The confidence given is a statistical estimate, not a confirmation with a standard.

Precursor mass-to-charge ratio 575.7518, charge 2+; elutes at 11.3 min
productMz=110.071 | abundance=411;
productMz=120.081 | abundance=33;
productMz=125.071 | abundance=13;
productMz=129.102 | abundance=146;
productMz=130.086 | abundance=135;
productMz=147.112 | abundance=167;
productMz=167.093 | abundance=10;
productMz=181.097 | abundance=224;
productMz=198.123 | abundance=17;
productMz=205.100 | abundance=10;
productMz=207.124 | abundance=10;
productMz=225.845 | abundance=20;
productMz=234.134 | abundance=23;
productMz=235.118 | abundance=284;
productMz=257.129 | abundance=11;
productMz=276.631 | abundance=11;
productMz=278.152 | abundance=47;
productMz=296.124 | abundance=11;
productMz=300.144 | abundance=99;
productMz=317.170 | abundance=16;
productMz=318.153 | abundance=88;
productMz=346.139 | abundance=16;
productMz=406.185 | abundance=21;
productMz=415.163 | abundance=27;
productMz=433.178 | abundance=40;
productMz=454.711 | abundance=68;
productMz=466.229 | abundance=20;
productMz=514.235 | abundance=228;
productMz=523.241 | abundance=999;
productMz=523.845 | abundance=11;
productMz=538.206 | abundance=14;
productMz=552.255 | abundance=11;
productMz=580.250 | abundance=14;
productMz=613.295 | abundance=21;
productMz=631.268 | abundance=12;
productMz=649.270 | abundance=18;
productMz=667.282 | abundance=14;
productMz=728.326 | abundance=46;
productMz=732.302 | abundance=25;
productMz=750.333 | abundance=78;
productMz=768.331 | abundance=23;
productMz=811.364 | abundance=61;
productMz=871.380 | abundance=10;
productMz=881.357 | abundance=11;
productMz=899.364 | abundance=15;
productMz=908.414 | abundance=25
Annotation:
| m/z | ion |
|---|---|
| 147.112 | y(1) |
| 278.152 | y(2) |
| 466.229 | y(4) |
| 613.295 | y(5) |
| 728.326 | y(6) |
| 235.118 | b(2) |
| 538.206 | b(4) |
| 129.102 | y(1)-H2O |
| 130.086 | y(1)-NH3 |
| 899.364 | y(7)-NH3 |
| 207.124 | a(2) |
| 110.071 | H immonium |
| 120.081 | F immonium |
Possible peptides:
#1 HPM[Carbamidomethyl]DFSTMK - 85%
Modified residues: carbamidomethylation on M3; Molecular formula: C49H75N13O15S2; Error: -4.9 ppm; Share of listed intensity explained: 37%; Cleavages seen: 6 of 8; Stretches of unproven order: H1-P2, S6-T7

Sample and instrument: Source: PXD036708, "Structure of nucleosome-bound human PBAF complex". This one is from Homo sapiens. PBAF (expressed in Expi293F cells) mixed 1:1 with acetylated nucleosome plus ADP-BeF3, cross-linked with DSS, acetone precipitated, reduced, alkylated, trypsin digested, C18 desalted; EASY-nLC, Q Exactive DDA, pLink2 analysis. Enzyme used for proteolysis: trypsin. Mass spectrometer: Q Exactive. Fragmentation method: HCD.